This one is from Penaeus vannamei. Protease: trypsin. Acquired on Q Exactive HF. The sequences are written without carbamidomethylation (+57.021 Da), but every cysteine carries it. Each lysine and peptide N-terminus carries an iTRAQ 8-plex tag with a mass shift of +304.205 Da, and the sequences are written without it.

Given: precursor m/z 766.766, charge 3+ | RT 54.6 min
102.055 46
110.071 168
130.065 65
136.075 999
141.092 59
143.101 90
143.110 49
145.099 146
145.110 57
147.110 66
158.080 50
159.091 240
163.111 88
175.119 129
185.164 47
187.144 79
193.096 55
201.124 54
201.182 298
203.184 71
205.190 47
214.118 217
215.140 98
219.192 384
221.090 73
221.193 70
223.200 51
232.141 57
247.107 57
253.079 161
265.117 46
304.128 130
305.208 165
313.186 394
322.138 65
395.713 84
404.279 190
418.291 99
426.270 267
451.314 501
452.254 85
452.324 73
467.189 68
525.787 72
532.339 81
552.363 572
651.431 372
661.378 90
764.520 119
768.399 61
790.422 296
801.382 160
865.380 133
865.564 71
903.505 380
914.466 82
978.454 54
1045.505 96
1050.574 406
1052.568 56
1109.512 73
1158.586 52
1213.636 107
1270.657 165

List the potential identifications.
VQEELFYGYTLVTK [firm, 99%]

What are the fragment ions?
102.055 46 imm E
110.071 168 none
130.065 65 none
136.075 999 imm Y
141.092 59 none
143.101 90 none
143.110 49 none
145.099 146 none
145.110 57 none
147.110 66 none
158.080 50 none
159.091 240 none
163.111 88 none
175.119 129 none
185.164 47 none
187.144 79 int(TL-CO)
193.096 55 int(YG-CO)
201.124 54 int(VT)
201.182 298 none
203.184 71 none
205.190 47 none
214.118 217 none
215.140 98 int(TL)
219.192 384 none
221.090 73 int(YG)
221.193 70 none
223.200 51 none
232.141 57 none
247.107 57 int(YT-H2O)
253.079 161 none
265.117 46 int(YT)
304.128 130 int(GYT-H2O)
305.208 165 none
313.186 394 none
322.138 65 int(GYT)
395.713 84 none
404.279 190 b1
418.291 99 none
426.270 267 none
451.314 501 y1
452.254 85 none
452.324 73 none
467.189 68 none
525.787 72 none
532.339 81 b2
552.363 572 y2
651.431 372 y3
661.378 90 b3
764.520 119 y4
768.399 61 none
790.422 296 b4
801.382 160 none
865.380 133 none
865.564 71 y5
903.505 380 b5
914.466 82 none
978.454 54 none
1045.505 96 none
1050.574 406 b6
1052.568 56 none
1109.512 73 none
1158.586 52 none
1213.636 107 b7
1270.657 165 b8